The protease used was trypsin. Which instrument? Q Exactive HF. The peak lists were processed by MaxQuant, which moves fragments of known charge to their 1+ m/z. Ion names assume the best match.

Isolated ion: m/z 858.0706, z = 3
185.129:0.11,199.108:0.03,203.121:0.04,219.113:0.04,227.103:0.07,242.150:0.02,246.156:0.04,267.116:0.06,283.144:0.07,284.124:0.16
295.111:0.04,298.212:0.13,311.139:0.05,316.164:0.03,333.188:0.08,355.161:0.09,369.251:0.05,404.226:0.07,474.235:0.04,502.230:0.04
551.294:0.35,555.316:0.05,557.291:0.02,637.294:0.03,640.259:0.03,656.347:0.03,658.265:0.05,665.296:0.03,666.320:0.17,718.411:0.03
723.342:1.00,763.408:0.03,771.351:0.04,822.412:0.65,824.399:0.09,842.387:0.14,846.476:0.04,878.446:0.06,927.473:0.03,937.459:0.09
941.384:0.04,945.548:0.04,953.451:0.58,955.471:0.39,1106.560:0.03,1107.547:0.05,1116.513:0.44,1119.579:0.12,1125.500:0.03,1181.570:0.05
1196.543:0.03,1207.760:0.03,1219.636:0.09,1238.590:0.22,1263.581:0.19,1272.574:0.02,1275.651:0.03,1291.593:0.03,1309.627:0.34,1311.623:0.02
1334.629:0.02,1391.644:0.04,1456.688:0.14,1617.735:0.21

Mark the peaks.
246.156 = y2 +AR, 333.188 = y3 +S, 404.226 = y4 +A, 551.294 = y5 +F, 666.320 = y6 +D, 723.342 = y7 +G, 822.412 = y8 +V, 953.451 = y9 +M, 1116.513 = y10 +Y, 1263.581 = y11 +F, 1334.629 = y12 +A, 1391.644 = y13 +G, 1617.735 = y15 +PE, 185.129 = b2 +AI, 298.212 = b3 +L, 369.251 = b4 +A, 555.316 = b6 +GE, 842.387 = b9 +GDD, 955.471 = b10 +L, 1181.570 = b12 +PE, 1238.590 = b13 +G, 1309.627 = b14 +A, 1456.688 = b15 +F, 316.164 = y3-NH3, 937.459 = b10-H2O, 927.473 = a10, 199.108 = internal PE-CO, 219.113 = internal AF, 227.103 = internal PE, 242.150 = internal LAG, 267.116 = internal YM-CO, 283.144 = internal FY-CO, 284.124 = internal PEG, 295.111 = internal YM, 311.139 = internal FY, 355.161 = internal PEGA, 502.230 = internal PEGAF, 665.296 = internal PEGAFY

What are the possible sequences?
AILAGEGDDLPEGAFYMVGDFASAR
Est. probability: 0.99
Other possibilities: nothing close

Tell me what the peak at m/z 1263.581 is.
The peak at m/z 1263.581 belongs to y11, i.e. the last 11 residues (FYMVGDFASAR), charge 1+.

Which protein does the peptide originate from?
ATP synthase subunit beta (SMACR_04164, A0A8S8ZKG8), residues 481 to 505.

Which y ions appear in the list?
y2, y3, y4, y5, y6, y7, y8, y9, y10, y11, y12, y13 and y15.

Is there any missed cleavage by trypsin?
None present.